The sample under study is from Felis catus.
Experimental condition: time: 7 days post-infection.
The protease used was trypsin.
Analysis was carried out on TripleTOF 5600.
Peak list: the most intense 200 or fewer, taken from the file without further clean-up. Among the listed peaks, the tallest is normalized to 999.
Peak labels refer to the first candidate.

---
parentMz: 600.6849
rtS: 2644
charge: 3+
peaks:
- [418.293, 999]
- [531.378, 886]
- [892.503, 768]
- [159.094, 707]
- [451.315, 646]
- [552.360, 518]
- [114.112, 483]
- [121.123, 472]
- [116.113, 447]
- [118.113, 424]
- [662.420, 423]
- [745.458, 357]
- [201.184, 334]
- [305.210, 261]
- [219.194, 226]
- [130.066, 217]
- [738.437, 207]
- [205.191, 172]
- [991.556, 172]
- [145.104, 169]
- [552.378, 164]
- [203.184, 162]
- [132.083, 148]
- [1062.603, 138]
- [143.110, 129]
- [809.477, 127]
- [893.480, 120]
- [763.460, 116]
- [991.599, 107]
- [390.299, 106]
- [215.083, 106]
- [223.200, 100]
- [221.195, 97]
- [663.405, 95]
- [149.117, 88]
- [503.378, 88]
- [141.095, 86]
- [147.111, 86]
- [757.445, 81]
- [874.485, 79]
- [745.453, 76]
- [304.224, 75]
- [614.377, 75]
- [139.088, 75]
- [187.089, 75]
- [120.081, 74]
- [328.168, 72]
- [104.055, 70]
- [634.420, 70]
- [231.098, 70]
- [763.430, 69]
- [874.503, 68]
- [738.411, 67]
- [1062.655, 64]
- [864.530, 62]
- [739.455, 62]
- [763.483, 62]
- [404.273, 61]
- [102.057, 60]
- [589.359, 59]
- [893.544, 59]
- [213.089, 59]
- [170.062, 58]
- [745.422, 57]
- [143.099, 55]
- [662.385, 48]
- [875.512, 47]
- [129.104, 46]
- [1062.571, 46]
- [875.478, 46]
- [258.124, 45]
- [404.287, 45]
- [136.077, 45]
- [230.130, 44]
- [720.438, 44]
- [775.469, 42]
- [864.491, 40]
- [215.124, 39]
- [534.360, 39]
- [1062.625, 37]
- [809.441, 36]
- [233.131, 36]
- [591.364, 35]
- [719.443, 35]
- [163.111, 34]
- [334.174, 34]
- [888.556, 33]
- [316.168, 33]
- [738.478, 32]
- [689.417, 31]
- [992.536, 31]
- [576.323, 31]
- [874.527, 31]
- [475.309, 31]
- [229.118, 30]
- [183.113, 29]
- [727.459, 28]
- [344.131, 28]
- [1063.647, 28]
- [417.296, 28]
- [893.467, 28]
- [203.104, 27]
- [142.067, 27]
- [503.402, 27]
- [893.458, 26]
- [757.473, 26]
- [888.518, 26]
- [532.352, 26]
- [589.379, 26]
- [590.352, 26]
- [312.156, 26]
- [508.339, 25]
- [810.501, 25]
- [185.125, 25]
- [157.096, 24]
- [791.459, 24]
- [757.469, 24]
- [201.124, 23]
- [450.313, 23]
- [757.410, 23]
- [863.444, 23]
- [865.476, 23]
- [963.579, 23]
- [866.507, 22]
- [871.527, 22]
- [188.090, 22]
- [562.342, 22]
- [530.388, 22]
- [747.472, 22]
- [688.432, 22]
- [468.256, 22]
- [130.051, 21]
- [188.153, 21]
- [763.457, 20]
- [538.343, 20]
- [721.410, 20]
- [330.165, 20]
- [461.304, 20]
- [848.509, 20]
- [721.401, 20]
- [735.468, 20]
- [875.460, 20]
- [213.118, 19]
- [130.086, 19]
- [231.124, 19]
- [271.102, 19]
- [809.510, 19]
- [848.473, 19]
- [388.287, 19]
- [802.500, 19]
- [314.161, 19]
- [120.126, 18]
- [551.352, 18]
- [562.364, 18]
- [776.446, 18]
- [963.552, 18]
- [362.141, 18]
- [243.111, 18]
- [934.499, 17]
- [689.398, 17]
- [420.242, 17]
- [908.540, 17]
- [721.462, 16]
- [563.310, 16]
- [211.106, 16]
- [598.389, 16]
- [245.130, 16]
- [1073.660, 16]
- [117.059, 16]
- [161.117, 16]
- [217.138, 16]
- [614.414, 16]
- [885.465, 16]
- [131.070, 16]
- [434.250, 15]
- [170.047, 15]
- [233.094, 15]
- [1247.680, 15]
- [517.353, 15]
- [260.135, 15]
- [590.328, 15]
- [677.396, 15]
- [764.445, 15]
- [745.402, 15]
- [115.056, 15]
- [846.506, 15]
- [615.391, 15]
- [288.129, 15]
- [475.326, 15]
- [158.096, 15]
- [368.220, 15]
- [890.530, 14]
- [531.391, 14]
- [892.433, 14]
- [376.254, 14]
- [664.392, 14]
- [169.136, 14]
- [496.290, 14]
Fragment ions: 451.315 y1, 552.360 y2, 738.437 y3, 809.477 y4, 908.540 y5, 418.293 b1, 531.378 b2, 662.420 b3, 763.460 b4, 892.503 b5, 991.599 b6, 1062.625 b7, 534.360 y2-18, 720.438 y3-18, 721.410 y3-17, 791.459 y4-18, 890.530 y5-18, 745.458 b4-18, 874.503 b5-18, 390.299 a1, 503.378 a2, 634.420 a3, 735.468 a4, 963.579 a6, 201.124 int. EV-28, 211.106 int. EV-18, 215.083 int. MT-18, 229.118 int. EV, 230.130 int. AW-28, 231.098 int. TE, 233.094 int. MT, 245.130 int. LM, 258.124 int. AW, 312.156 int. TEV-18, 330.165 int. TEV, 104.055 imm(M), 159.094 imm(W), 305.210 tag ion, 114.112 reporter, 116.113 reporter, 118.113 reporter
Top hit: (+304.21)-LLMTEVAWTK(+304.21) - near certain
Modifications: an iTRAQ 8-plex tag on the N-terminus and an iTRAQ 8-plex tag on K10; Elemental formula: C69[13C]14H138N18[15N]2O21S; Precursor error: -8.2 ppm; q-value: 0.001; Species: Felis catus